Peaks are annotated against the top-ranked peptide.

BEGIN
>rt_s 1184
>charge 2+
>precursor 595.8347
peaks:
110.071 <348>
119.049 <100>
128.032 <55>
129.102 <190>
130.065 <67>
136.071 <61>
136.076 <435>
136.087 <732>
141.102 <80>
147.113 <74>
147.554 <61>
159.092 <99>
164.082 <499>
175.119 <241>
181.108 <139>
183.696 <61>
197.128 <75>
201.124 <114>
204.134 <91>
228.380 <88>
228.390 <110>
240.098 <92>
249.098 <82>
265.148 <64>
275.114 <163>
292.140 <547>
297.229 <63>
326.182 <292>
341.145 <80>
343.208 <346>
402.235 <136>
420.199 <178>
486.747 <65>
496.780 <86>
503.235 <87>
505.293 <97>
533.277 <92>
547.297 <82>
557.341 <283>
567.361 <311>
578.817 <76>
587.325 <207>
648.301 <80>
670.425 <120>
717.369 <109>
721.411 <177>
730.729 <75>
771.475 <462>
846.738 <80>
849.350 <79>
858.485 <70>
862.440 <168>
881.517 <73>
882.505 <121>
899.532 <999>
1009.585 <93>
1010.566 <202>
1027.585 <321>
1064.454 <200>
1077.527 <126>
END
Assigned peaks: [(175.119, "y1"), (343.208, "y3"), (557.341, "y5"), (670.425, "y6"), (771.475, "y7"), (899.532, "y8"), (1027.585, "y9"), (164.082, "b1"), (292.140, "b2"), (420.199, "b3"), (326.182, "y3-17"), (881.517, "y8-18"), (882.505, "y8-17"), (1009.585, "y9-18"), (1010.566, "y9-17"), (505.293, "y9-18^2"), (275.114, "b2-17"), (503.235, "b4-18"), (717.369, "b6-18"), (136.087, "a1"), (587.325, "precursor-17^2"), (110.071, "imm. H")]
Assignment: [Delta:H(2)C(2)]-HQQTITIPAR
Certainty: 85%
Alternatives: anything else, probability 15%
PTMs: an acetaldehyde adduct on the N-terminus
Mass error: -1.6 ppm
Bond coverage: 7 of 9
Protein match: Complement C3 (C3, Q2UVX4)
Location: 881-890
Protein's organism: Bos taurus

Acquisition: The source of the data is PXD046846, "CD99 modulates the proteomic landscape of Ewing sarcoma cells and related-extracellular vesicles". Source organism: Homo sapiens. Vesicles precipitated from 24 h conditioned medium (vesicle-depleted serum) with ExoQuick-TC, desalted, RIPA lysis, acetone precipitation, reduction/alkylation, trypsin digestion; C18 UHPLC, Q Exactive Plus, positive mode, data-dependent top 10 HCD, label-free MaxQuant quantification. Conditions of this sample: strain: TC-71; material: extracellular vesicles from cell culture medium; health: Ewing sarcoma; medium: IMDM with 10% vesicle-depleted fetal bovine serum; time: 24 h conditioning; extract: RIPA lysate, tryptic digest. The peptides come from proteins digested with trypsin.